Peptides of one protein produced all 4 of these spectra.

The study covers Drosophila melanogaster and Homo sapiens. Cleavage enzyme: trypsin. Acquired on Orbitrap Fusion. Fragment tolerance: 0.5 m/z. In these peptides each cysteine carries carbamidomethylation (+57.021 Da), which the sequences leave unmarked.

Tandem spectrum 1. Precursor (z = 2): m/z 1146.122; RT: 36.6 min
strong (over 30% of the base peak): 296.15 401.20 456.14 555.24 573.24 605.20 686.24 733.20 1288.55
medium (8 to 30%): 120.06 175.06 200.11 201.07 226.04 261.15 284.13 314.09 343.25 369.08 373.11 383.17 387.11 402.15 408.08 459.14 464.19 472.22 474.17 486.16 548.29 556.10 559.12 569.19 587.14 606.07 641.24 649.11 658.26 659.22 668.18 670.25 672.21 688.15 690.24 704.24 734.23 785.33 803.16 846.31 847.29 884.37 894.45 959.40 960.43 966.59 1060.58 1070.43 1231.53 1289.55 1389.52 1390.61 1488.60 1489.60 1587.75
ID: LSLFGSVVVTGGNTLLQGFPER
Assignment confidence: 99%
Runners-up: n/a
Assignments:
- 120.06: Imm-F
- 175.06: y1
- 201.07: b2
- 296.15: b3-H2O
- 314.09: b3
- 383.17: y3-H2O
- 401.20: y3
- 402.15: y3 M+1
- 548.29: y4
- 587.14: b6-H2O or y5-H2O
- 605.20: y5 or b6
- 686.24: b7-H2O
- 704.24: b7
- 733.20: y6
- 734.23: y6 M+1
- 785.33: b8-H2O
- 846.31: y7
- 847.29: y7 M+1
- 884.37: b9-H2O
- 959.40: y8
- 1060.58: y9 or b11
- 1231.53: y11 or b13
- 1288.55: y12
- 1289.55: y12 M+1
- 1389.52: y13
- 1488.60: y14
- 1587.75: y15

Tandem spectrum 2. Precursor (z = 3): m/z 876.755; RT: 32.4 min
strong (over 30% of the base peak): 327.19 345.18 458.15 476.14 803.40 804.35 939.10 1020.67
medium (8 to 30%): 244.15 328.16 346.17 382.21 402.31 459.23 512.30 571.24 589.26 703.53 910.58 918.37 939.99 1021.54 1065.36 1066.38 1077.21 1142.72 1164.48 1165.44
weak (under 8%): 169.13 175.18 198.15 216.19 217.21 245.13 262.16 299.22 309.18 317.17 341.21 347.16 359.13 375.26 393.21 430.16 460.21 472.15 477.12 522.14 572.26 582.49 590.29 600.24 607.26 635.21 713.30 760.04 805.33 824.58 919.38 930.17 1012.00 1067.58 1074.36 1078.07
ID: [Acetyl]-SGGTMLYGGDEIGALVFDPGHHSLR
Assignment confidence: 99%
Runners-up: n/a
Assignments:
- 169.13: b2-H2O
- 175.18: y1
- 216.19: a3
- 244.15: b3
- 327.19: b4-H2O
- 345.18: b4
- 375.26: y3
- 402.31: y7++
- 458.15: b5-H2O
- 459.23: b5-H2O M+1
- 476.14: b5
- 477.12: b5 M+1
- 512.30: y4
- 571.24: b6-H2O
- 572.26: b6-H2O M+1
- 589.26: b6
- 590.29: b6 M+1
- 703.53: y13++
- 760.04: y14++
- 803.40: y7
- 804.35: y7 M+1
- 824.58: y15++
- 910.58: y17++
- 918.37: y8
- 919.38: y8 M+1
- 939.10: y18++
- 1020.67: y19++
- 1065.36: y9
- 1066.38: y9 M+1
- 1077.21: y20++
- 1142.72: y21++
- 1164.48: y10
- 1165.44: y10 M+1

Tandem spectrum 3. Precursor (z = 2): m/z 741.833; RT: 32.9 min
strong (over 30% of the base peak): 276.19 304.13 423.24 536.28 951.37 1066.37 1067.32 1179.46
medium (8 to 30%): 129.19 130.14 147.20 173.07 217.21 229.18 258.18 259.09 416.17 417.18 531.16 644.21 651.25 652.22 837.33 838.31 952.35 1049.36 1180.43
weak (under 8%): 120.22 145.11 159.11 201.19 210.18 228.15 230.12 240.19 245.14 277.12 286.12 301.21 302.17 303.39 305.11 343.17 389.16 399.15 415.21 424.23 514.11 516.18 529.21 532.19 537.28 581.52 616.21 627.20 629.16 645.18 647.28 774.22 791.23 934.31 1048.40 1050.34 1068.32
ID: DGMIDNWDLFEK
Assignment confidence: 99%
Runners-up: n/a
Assignments:
- 120.22: Imm-F
- 129.19: y1-H2O
- 145.11: a2
- 147.20: y1
- 159.11: Imm-W
- 173.07: b2
- 258.18: y2-H2O
- 259.09: y2-NH3
- 276.19: y2
- 286.12: b3-H2O
- 304.13: b3
- 389.16: a4
- 399.15: b4-H2O
- 423.24: y3
- 424.23: y3 M+1
- 514.11: b5-H2O
- 536.28: y4
- 537.28: y4 M+1
- 629.16: b6-NH3
- 651.25: y5
- 652.22: y5 M+1
- 837.33: y6
- 838.31: y6 M+1
- 951.37: y7
- 952.35: y7 M+1
- 1048.40: y8-H2O
- 1049.36: y8-NH3
- 1050.34: y8-NH3 M+1
- 1066.37: y8
- 1067.32: y8 M+1
- 1179.46: y9
- 1180.43: y9 M+1

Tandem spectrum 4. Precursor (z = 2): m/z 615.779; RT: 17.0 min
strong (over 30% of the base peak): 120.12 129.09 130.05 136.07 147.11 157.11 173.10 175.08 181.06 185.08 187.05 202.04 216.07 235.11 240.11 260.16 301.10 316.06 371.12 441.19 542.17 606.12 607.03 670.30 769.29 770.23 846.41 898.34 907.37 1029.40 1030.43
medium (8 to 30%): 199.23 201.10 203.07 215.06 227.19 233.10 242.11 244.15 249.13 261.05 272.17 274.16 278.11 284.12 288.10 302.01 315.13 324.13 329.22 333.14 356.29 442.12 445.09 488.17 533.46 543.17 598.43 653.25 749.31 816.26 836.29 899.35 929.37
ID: SNMEVQTYMK
Assignment confidence: 99%
Runners-up: n/a
Assignments:
- 129.09: y1-H2O
- 136.07: Imm-Y
- 147.11: y1
- 202.04: b2
- 260.16: y2-H2O
- 278.11: y2
- 315.13: b3-H2O
- 316.06: b3-NH3
- 333.14: b3
- 441.19: y3
- 445.09: b4-NH3
- 542.17: y4
- 607.03: precursor-H2O++
- 653.25: y5-NH3
- 670.30: y5
- 769.29: y6
- 770.23: y6 M+1
- 898.34: y7
- 899.35: y7 M+1
- 1029.40: y8

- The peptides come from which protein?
  Brahma associated protein 55kD (Bap55, Q7K012, Drosophila melanogaster).

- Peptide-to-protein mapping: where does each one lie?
  SGGTMLYGGDEIGALVFDPGHHSLR (2-26), SNMEVQTYMK (85-94), DGMIDNWDLFEK (95-106), LSLFGSVVVTGGNTLLQGFPER (338-359).

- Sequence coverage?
  69 out of 425 residues (16%).